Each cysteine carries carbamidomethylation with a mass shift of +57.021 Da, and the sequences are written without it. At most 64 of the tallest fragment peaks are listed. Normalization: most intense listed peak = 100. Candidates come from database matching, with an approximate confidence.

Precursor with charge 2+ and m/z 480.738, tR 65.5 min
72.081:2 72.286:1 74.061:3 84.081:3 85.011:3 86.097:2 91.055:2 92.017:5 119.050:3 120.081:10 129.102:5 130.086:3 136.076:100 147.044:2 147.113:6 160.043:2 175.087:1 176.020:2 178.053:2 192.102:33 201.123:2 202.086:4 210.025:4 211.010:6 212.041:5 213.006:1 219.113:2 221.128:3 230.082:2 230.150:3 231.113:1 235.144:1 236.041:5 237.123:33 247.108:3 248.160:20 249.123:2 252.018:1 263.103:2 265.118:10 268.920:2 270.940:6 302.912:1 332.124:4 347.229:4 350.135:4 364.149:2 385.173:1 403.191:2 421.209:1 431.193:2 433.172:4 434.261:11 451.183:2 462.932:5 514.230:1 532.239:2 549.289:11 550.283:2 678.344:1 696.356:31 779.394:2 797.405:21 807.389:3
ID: YTFDSVTK [0.99]
Formula: C44H65N9O15
Bonds covered: 7 of 7
Source protein: Carmine, isoform A (cm, O76928)
Residues: 327-334
Observed mass: 959.461 Da
What each peak is: 147.113 -> y1+, 248.160 -> y2+, 347.229 -> y3+, 434.261 -> y4+, 549.289 -> y5+, 696.356 -> y6+, 797.405 -> y7+, 265.118 -> b2+, 129.102 -> y1-H2O+, 130.086 -> y1-NH3+, 230.150 -> y2-H2O+, 678.344 -> y6-H2O+, 779.394 -> y7-H2O+, 247.108 -> b2-H2O+, 237.123 -> a2+, 201.123 -> internal-VT, 221.128 -> internal-TF-CO, 231.113 -> internal-TF-H2O, 249.123 -> internal-TF, 263.103 -> internal-FD, 332.124 -> internal-FDS-H2O, 350.135 -> internal-FDS, 364.149 -> internal-TFD, 451.183 -> internal-TFDS, 72.081 -> Imm-V, 74.061 -> Imm-T, 84.081 -> Imm-K-NH3, 120.081 -> Imm-F, 136.076 -> Imm-Y

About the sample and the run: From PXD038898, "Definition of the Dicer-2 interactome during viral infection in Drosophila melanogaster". This one is from Drosophila melanogaster. The study maps in vivo protein partners of Dicer-2 in adult fruit flies by anti-GFP immunoprecipitation and mass spectrometry. Dicer-2 null flies complemented with wild-type, helicase-mutant or RNase III-mutant GFP::Dicer-2 were compared with control lines (wild-type and GFP-expressing) after mock (TRIS) or Drosophila C virus injection, in triplicate. Sample conditions: material: whole adult flies; extract: anti-GFP immunoprecipitate. Protein digestion was performed with trypsin. Source instrument: Q Exactive.